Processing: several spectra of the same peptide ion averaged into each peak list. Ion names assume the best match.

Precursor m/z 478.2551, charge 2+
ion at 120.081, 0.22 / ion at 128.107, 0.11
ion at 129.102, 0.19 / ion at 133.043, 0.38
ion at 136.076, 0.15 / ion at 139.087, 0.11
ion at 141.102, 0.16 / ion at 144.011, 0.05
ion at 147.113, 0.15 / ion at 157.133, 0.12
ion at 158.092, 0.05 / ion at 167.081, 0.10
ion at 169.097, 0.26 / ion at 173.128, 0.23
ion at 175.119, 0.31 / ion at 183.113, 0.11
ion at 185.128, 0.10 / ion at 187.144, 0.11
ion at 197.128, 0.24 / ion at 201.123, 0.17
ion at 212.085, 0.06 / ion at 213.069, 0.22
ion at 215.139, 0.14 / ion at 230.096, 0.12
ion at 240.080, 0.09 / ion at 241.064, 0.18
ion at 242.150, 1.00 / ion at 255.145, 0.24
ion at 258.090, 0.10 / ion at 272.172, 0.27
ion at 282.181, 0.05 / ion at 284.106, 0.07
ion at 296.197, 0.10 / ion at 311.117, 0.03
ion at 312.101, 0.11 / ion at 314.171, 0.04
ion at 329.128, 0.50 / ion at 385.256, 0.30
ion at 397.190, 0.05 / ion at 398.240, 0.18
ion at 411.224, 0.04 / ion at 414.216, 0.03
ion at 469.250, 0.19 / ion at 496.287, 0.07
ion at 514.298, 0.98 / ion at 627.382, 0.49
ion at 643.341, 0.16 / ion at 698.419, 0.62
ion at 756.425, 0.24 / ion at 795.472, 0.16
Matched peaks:
* 133.043 = a1
* 141.102 = PA-CO internal
* 157.133 = AI-CO internal
* 158.092 = y1-NH3
* 169.097 = PA internal
* 175.119 = y1
* 185.128 = AI internal
* 230.096 = a2
* 240.080 = b2-H2O
* 255.145 = y2-NH3
* 258.090 = b2
* 272.172 = y2
* 282.181 = PAI internal
* 311.117 = b3-H2O
* 314.171 = AIE internal
* 329.128 = b3
* 385.256 = y3
* 398.240 = y7^2
* 411.224 = PAIE internal
* 469.250 = precursor-H2O^2
* 496.287 = y4-H2O
* 514.298 = y4
* 627.382 = y5
* 698.419 = y6
* 795.472 = y7
Ranked matches:
1. C(cam)PAIELPR: about even
2. C(cam)PAIEIPR: about even

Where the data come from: Taxonomy: Escherichia coli. Fragmentation by HCD.